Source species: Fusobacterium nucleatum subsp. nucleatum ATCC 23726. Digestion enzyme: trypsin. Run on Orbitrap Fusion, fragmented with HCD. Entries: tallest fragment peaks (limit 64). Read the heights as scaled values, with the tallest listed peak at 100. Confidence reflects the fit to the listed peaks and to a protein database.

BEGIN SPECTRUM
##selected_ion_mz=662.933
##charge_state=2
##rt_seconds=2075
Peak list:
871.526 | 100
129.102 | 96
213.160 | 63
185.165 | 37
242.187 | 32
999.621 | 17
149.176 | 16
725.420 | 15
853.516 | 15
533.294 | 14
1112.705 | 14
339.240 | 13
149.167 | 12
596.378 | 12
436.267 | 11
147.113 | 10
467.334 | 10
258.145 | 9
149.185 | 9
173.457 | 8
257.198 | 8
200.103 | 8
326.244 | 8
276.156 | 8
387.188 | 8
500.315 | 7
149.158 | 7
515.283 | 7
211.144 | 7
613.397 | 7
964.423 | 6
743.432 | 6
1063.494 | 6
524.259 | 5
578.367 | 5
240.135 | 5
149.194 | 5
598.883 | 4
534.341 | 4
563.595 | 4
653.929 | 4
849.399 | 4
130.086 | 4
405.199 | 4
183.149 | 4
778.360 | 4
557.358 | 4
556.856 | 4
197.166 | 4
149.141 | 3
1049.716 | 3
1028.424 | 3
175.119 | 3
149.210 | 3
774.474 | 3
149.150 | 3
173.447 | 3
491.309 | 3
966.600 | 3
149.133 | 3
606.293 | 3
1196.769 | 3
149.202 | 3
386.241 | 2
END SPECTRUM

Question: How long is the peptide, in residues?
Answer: The peptide is 11 residues long.

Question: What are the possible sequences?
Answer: VLLKPIKKEEK
ID confidence: confident

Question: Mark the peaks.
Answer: 129.102 [y1-H2O]; 130.086 [y1-NH3]; 147.113 [y1]; 183.149 [PI-CO internal]; 185.165 [a2]; 211.144 [PI internal]; 213.160 [b2]; 242.187 [LK internal]; 257.198 [KK internal]; 258.145 [y2-H2O]; 276.156 [y2]; 326.244 [b3]; 339.240 [LKP internal]; 386.241 [KKE internal]; 387.188 [y3-H2O]; 405.199 [y3]; 436.267 [y7^2+]; 467.334 [KPIK internal]; 491.309 [y8-H2O^2+]; 500.315 [y8^2+]; 515.283 [y4-H2O]; 533.294 [y4]; 556.856 [y9^2+]; 557.358 [y9^2+ iso1]; 596.378 [PIKKE internal]; 613.397 [y10^2+]; 653.929 [prec-H2O^2+]; 725.420 [PIKKEE internal]; 774.474 [y6]; 853.516 [y7-H2O]; 871.526 [y7]; 999.621 [y8]; 1049.716 [b9]; 1112.705 [y9]

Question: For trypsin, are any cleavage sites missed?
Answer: 2: after K7 and K8.

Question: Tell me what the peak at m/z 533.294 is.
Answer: That's y4 at m/z 533.294, in other words the last 4 residues (KEEK), charge 1+.